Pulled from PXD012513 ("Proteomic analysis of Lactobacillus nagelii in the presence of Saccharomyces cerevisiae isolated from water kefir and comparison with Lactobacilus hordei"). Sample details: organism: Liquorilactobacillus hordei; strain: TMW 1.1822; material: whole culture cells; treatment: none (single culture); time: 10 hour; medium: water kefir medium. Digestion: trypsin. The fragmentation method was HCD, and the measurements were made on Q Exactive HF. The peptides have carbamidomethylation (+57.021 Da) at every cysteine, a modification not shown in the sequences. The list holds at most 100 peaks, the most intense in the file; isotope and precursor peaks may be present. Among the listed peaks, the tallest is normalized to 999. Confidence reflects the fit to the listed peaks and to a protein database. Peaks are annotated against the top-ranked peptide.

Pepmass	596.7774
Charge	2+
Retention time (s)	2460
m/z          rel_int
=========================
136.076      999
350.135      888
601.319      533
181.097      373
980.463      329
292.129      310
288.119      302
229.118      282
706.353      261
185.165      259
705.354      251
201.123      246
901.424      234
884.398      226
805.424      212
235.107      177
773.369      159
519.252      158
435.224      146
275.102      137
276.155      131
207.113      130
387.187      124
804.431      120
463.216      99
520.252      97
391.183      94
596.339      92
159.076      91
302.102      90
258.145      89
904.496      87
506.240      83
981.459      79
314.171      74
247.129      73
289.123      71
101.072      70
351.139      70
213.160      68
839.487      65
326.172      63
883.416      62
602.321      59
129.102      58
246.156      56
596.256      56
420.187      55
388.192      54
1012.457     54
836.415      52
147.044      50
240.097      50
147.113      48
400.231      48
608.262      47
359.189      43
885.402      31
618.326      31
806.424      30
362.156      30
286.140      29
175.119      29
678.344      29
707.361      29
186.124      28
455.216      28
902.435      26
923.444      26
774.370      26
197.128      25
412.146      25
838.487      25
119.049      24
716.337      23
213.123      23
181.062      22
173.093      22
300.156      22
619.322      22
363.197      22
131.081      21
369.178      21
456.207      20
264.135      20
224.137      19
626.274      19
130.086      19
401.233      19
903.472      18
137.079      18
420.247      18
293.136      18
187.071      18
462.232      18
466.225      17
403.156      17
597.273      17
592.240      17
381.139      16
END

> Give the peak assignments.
{"147.113": "y1", "276.155": "y2", "391.183": "y3", "601.319": "y5", "716.337": "y6", "773.369": "y7", "387.187": "y7(2+)", "901.424": "y8", "292.129": "b2", "420.187": "b3", "592.240": "b5", "129.102": "y1-18", "130.086": "y1-17", "258.145": "y2-18", "883.416": "y8-18", "884.398": "y8-17", "1012.457": "y9-17", "506.240": "y9-18(2+)", "275.102": "b2-17", "403.156": "b3-17", "264.135": "a2", "326.172": "int(DPL)", "455.216": "int(PLDE)", "101.072": "imm Q", "136.076": "imm Y", "137.079": "imm Y iso1", "602.321": "y5 iso1", "774.370": "y7 iso1", "885.402": "y8-17 iso1", "902.435": "y8 iso1"}

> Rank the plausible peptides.
YQQGDPLDEK 99%
Likely also present: TGEVVSVGSEAR/2 at m/z 595.80, with b2 159.076, y1 175.119, y2 246.156, b3 288.119, y4 462.232, y5 519.252, y7 705.354